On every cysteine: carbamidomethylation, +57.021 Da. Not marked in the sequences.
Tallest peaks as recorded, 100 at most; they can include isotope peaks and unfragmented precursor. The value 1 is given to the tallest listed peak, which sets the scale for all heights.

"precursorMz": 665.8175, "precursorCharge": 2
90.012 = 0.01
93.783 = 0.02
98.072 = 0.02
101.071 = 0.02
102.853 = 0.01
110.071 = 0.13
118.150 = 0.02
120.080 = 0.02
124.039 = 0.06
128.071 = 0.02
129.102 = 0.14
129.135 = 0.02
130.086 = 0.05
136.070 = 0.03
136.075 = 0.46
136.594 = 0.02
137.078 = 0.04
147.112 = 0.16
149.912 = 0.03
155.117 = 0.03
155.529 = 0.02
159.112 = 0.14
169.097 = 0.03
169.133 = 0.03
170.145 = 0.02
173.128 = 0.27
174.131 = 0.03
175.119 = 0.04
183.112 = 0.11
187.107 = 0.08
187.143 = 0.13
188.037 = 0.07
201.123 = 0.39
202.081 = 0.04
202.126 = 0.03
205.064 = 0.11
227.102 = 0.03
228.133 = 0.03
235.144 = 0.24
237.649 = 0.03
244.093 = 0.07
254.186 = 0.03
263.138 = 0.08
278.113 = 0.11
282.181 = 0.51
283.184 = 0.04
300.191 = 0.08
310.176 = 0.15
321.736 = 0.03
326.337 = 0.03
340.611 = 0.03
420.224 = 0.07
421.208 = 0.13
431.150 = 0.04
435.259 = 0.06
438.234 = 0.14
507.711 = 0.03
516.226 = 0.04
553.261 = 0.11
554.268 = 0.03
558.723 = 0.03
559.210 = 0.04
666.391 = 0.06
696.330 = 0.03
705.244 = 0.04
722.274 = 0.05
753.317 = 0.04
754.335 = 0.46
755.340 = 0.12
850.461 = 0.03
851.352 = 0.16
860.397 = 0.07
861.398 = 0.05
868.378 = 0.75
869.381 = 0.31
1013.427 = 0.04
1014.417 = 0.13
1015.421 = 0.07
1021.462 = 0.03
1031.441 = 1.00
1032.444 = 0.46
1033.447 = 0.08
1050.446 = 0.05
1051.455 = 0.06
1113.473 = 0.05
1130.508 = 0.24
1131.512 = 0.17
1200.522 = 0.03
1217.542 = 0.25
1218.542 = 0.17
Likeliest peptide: LSVYNSNDQYK
Posterior probability: 99%
Precursor error: +0.3 ppm; Intensity explained: 83%; Stretches of unproven order: S6-N7
Peak assignments: y8 = 1031.441, y7 = 868.378, b3-H2O = 282.181, immonium Y = 136.075, y8 isotope = 1032.444, y6 = 754.335, b2 = 201.123, y7 isotope = 869.381, a2 = 173.128, y10 = 1217.542, VY-CO internal = 235.144, y9 = 1130.508, y10 isotope = 1218.542, y9 isotope = 1131.512, y7-NH3 = 851.352, y1 = 147.112, y2 = 310.176, SV-CO internal = 159.112, y3 = 438.234, y1-H2O = 129.102, y8-NH3 = 1014.417, y3-NH3 = 421.208, y6 isotope = 755.340, YN internal = 278.113, y4 = 553.261, b2-H2O = 183.112, b3 = 300.191, SV internal = 187.107, y8 2nd isotope = 1033.447, VY internal = 263.138, DQ internal = 244.093, y8-NH3 isotope = 1015.421, y3-H2O = 420.224, y1-NH3 = 130.086, y9-NH3 = 1113.473, b3-H2O isotope = 283.184, y8++ = 516.226, NSND internal = 431.150, NS internal = 202.081, immonium Y isotope = 137.078, y8-H2O = 1013.427, y10-NH3 = 1200.522, y4 isotope = 554.268, a2 isotope = 174.131, b9 = 1021.462, y8-NH3++ = 507.711, b2 isotope = 202.126, SV-H2O internal = 169.097, immonium Q = 101.071

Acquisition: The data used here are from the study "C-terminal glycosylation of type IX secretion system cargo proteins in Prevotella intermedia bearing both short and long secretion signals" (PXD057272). This one is from Prevotella intermedia ATCC 25611 = DSM 20706. Recorded for this sample: strain: ATCC 25611; medium: brain-heart infusion and tryptic soy broth with hemin, vitamin K and cysteine; time: 24 h growth. For digestion, trypsin was used. MS/MS acquired on Orbitrap Fusion Lumos.